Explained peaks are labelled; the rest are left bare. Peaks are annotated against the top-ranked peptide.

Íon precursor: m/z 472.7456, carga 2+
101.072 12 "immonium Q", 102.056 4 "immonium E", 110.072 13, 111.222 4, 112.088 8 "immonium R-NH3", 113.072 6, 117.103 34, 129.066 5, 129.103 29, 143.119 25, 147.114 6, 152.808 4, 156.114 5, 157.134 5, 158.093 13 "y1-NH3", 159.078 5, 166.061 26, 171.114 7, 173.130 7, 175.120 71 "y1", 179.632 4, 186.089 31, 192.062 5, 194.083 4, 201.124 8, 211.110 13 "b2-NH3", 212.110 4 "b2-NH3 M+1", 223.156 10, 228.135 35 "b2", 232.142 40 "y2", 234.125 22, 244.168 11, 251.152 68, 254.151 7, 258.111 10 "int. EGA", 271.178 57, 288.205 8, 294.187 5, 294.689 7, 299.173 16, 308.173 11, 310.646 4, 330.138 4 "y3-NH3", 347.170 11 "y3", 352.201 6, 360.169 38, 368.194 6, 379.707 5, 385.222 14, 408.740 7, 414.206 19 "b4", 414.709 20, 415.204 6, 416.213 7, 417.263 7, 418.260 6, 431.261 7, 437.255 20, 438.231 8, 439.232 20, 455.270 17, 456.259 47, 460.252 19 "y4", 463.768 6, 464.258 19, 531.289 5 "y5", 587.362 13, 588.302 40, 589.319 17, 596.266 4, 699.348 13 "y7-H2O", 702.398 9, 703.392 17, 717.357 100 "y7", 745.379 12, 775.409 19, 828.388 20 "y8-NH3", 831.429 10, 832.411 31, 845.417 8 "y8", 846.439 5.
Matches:
#1 VQEGALDGR: 0.99
Modified residues: none; Molecular formula: C38H65N13O15; Intensity explained: 31%; Bonds covered: 7 of 8; Protein: HD domain-containing protein (SAMN02745219_00186, A0A1M6ALR8); Residues: 375-383; Neutral mass: 943.477 Da; Peptide ends: one end was not made by the enzyme; Order taken from the database: E3-G4

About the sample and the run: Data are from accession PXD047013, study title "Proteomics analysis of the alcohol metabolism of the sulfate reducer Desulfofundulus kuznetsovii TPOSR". Sample organism: Desulfofundulus sp. TPOSR. Sample details: strain: TPOSR (DSM 110707); genome: GCF_011393055.1; material: cells; time: mid-exponential phase. For digestion, trypsin was used. Data were collected with HCD fragmentation on Orbitrap Exploris 480.